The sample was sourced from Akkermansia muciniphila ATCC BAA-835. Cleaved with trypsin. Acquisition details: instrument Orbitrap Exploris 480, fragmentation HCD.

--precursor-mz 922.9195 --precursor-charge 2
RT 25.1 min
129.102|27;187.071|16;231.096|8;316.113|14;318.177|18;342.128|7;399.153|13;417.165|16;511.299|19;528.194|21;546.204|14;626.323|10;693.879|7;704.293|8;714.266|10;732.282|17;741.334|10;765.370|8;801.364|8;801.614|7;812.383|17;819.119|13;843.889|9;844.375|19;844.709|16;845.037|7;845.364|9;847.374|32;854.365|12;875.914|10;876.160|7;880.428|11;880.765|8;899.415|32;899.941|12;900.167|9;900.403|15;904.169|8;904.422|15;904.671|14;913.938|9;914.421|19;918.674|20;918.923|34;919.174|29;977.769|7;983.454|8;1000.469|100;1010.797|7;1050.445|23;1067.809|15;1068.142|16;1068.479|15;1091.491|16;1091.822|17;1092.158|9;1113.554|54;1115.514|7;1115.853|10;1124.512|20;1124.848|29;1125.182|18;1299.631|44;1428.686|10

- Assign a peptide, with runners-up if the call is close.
  #1 GEETEWITSADDHNIK 99%

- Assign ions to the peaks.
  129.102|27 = y1-H2O;187.071|16 = b2;231.096|8 = internal-ET;316.113|14 = b3;318.177|18 = unassigned;342.128|7 = unassigned;399.153|13 = b4-H2O;417.165|16 = b4;511.299|19 = y4;528.194|21 = b5-H2O;546.204|14 = b5;626.323|10 = y5;693.879|7 = unassigned;704.293|8 = a6;714.266|10 = b6-H2O;732.282|17 = b6;741.334|10 = unassigned;765.370|8 = y13++;801.364|8 = unassigned;801.614|7 = unassigned;812.383|17 = y7;819.119|13 = unassigned;843.889|9 = unassigned;844.375|19 = unassigned;844.709|16 = unassigned;845.037|7 = unassigned;845.364|9 = b7;847.374|32 = unassigned;854.365|12 = unassigned;875.914|10 = unassigned;876.160|7 = unassigned;880.428|11 = unassigned;880.765|8 = unassigned;899.415|32 = y8;899.941|12 = unassigned;900.167|9 = unassigned;900.403|15 = unassigned;904.169|8 = unassigned;904.422|15 = unassigned;904.671|14 = unassigned;913.938|9 = unassigned;914.421|19 = precursor-NH3++;918.674|20 = unassigned;918.923|34 = unassigned;919.174|29 = unassigned;977.769|7 = unassigned;983.454|8 = y9-NH3;1000.469|100 = y9;1010.797|7 = unassigned;1050.445|23 = unassigned;1067.809|15 = unassigned;1068.142|16 = unassigned;1068.479|15 = unassigned;1091.491|16 = unassigned;1091.822|17 = unassigned;1092.158|9 = unassigned;1113.554|54 = y10;1115.514|7 = unassigned;1115.853|10 = unassigned;1124.512|20 = unassigned;1124.848|29 = unassigned;1125.182|18 = unassigned;1299.631|44 = y11;1428.686|10 = y12

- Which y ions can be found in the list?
  y4, y5, y7, y8, y9, y10, y11, y12 and y13.